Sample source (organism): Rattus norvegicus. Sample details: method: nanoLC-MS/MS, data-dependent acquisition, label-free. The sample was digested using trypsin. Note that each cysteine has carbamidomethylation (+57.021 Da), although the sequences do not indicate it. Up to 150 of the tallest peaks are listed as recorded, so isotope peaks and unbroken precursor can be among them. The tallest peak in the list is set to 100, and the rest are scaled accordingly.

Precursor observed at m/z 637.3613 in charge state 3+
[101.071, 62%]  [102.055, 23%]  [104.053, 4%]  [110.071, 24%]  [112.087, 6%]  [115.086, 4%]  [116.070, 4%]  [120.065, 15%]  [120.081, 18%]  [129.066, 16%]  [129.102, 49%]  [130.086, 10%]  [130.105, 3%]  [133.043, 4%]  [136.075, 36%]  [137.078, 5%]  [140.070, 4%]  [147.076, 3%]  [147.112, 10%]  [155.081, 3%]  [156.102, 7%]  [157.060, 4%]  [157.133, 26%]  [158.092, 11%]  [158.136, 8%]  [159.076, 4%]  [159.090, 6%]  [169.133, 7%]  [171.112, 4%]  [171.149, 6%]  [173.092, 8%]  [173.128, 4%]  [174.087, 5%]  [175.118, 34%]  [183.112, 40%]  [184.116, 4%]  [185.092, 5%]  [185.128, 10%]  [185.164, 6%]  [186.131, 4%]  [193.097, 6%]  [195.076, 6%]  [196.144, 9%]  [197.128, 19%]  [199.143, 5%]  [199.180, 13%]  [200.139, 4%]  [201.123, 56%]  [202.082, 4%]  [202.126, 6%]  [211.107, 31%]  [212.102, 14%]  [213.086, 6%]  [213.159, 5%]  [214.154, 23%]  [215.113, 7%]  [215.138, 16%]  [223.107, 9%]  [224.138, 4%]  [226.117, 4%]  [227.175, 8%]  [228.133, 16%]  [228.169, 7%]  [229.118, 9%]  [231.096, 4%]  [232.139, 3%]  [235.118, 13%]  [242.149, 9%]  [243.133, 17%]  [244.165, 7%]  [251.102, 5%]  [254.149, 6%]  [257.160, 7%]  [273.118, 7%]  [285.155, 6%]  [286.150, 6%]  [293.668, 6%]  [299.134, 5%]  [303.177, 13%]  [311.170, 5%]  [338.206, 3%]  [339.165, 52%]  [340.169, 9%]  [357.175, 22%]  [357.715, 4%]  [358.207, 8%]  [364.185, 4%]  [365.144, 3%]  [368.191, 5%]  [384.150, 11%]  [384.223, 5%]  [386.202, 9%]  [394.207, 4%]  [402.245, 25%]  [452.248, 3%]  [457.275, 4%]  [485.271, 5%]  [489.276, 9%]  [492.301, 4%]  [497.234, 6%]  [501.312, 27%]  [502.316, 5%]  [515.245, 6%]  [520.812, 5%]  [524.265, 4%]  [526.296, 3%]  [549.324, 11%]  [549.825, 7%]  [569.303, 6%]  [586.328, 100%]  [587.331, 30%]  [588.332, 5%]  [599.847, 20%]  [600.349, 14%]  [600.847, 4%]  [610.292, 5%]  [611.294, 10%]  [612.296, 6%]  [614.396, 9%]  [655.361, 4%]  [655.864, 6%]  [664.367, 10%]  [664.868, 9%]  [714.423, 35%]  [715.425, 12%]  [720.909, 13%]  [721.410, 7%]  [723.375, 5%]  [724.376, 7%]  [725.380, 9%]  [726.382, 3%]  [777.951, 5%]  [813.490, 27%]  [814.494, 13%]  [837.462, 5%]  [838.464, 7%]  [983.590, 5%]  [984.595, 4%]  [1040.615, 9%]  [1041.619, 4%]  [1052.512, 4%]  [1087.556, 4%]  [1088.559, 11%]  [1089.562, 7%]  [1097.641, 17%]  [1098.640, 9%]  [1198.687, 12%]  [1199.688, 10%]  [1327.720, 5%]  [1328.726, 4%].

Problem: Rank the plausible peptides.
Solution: EVQILETGGGLVKPGGSLR, probability 99%

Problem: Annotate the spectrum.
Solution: [(101.07, "imm Q"), (102.06, "a1"), (112.09, "imm R-17"), (155.08, "PG internal"), (158.09, "y1-17"), (159.08, "TG internal"), (171.11, "GL internal"), (175.12, "y1"), (185.16, "LV-28 internal"), (199.18, "IL-28 internal"), (200.14, "VQ-28 internal"), (201.12, "a2"), (202.08, "GGS internal"), (202.13, "a2 13C"), (211.11, "b2-18"), (212.10, "PGG internal"), (213.09, "ET-18 internal"), (213.16, "LV internal"), (214.15, "QI-28 internal"), (215.14, "LE-28 internal"), (227.18, "IL internal"), (228.13, "VQ internal"), (228.17, "VK internal"), (229.12, "b2"), (231.10, "ET internal"), (242.15, "QI internal"), (243.13, "LE internal"), (273.12, "TGGG internal"), (285.16, "y6-17(2+)"), (293.67, "y6(2+)"), (299.13, "PGGS internal"), (339.17, "b3-18"), (340.17, "b3-18 13C"), (357.18, "b3"), (357.72, "y7(2+)"), (358.21, "y3-17"), (452.25, "b4-18"), (489.28, "y5"), (492.30, "y10(2+)"), (520.81, "y11(2+)"), (549.32, "y12(2+)"), (549.83, "y12(2+) 13C"), (569.30, "y6-17"), (586.33, "y6"), (587.33, "y6 13C"), (588.33, "y6 13C2"), (599.85, "y13(2+)"), (600.35, "y13(2+) 13C"), (600.85, "y13(2+) 13C2"), (655.36, "y14-18(2+)"), (655.86, "y14-18(2+) 13C"), (664.37, "y14(2+)"), (664.87, "y14(2+) 13C"), (714.42, "y7"), (715.43, "y7 13C"), (720.91, "y15(2+)"), (721.41, "y15(2+) 13C"), (813.49, "y8"), (814.49, "y8 13C"), (983.59, "y10"), (984.60, "y10 13C"), (1040.62, "y11"), (1041.62, "y11 13C"), (1097.64, "y12"), (1098.64, "y12 13C"), (1198.69, "y13"), (1199.69, "y13 13C"), (1327.72, "y14"), (1328.73, "y14 13C")]

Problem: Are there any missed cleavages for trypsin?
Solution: It has none.

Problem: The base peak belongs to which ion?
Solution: m/z 586.328 is due to y6, that is, the last 6 residues (PGGSLR), charge 1+.